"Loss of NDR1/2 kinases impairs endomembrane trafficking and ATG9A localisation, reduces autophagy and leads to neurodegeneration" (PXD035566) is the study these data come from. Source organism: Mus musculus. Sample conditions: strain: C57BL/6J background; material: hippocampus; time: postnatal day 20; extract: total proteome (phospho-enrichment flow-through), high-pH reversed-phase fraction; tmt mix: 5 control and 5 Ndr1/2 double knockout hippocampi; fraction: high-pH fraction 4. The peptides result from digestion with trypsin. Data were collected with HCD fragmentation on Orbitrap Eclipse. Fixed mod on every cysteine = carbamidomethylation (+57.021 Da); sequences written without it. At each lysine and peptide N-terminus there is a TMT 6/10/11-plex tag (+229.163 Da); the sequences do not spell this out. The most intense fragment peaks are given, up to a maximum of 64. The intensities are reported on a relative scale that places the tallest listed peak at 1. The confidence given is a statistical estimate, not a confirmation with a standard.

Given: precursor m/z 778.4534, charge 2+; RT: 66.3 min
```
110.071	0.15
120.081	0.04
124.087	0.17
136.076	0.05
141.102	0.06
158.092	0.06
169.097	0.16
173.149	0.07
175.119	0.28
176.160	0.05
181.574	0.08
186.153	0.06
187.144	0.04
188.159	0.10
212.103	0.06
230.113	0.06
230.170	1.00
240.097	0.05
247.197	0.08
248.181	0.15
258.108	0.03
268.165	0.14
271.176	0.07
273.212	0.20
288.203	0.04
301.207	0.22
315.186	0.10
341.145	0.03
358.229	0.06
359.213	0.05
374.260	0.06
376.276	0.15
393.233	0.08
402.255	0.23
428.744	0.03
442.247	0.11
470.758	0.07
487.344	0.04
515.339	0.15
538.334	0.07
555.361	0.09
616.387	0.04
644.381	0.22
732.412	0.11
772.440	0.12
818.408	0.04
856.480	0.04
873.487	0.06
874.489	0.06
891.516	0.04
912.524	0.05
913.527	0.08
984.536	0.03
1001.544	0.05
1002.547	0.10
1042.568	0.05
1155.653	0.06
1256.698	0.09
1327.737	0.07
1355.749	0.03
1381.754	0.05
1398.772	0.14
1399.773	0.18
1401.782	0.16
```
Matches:
* ATLEQTQPAVLR (very strong)
Mods: only the fixed ones | Monoisotopic mass: 1554.8932 Da | Precursor mass error: -0.6 ppm | Share of listed intensity explained: 49% | Cleavages seen: 9 of 11 | From protein: Voltage-dependent N-type calcium channel subunit alpha-1B (Cacna1b, O55017) | Location: 1886-1897 | Protein's organism: Mus musculus | Neutral mass: 1554.892 Da | Order taken from the database: P8-V10
Ions assigned:
```
110.071	0.15 ?
120.081	0.04 ?
124.087	0.17 ?
136.076	0.05 ?
141.102	0.06 ?
158.092	0.06 y1-NH3
169.097	0.16 ?
173.149	0.07 ?
175.119	0.28 y1
176.160	0.05 ?
181.574	0.08 ?
186.153	0.06 ?
187.144	0.04 ?
188.159	0.10 ?
212.103	0.06 ?
230.113	0.06 ?
230.170	1.00 intact tag
240.097	0.05 ?
247.197	0.08 ?
248.181	0.15 ?
258.108	0.03 ?
268.165	0.14 internal-PAV
271.176	0.07 y2-NH3
273.212	0.20 a1
288.203	0.04 y2
301.207	0.22 b1
315.186	0.10 ?
341.145	0.03 ?
358.229	0.06 ?
359.213	0.05 ?
374.260	0.06 a2
376.276	0.15 ?
393.233	0.08 ?
402.255	0.23 b2
428.744	0.03 ?
442.247	0.11 ?
470.758	0.07 ?
487.344	0.04 a3
515.339	0.15 b3
538.334	0.07 y5-NH3
555.361	0.09 y5
616.387	0.04 a4
644.381	0.22 b4
732.412	0.11 ?
772.440	0.12 b5
818.408	0.04 ?
856.480	0.04 ?
873.487	0.06 b6
874.489	0.06 b6 isotope
891.516	0.04 ?
912.524	0.05 y8
913.527	0.08 ?
984.536	0.03 ?
1001.544	0.05 b7
1002.547	0.10 ?
1042.568	0.05 ?
1155.653	0.06 ?
1256.698	0.09 ?
1327.737	0.07 ?
1355.749	0.03 ?
1381.754	0.05 ?
1398.772	0.14 ?
1399.773	0.18 ?
1401.782	0.16 ?
```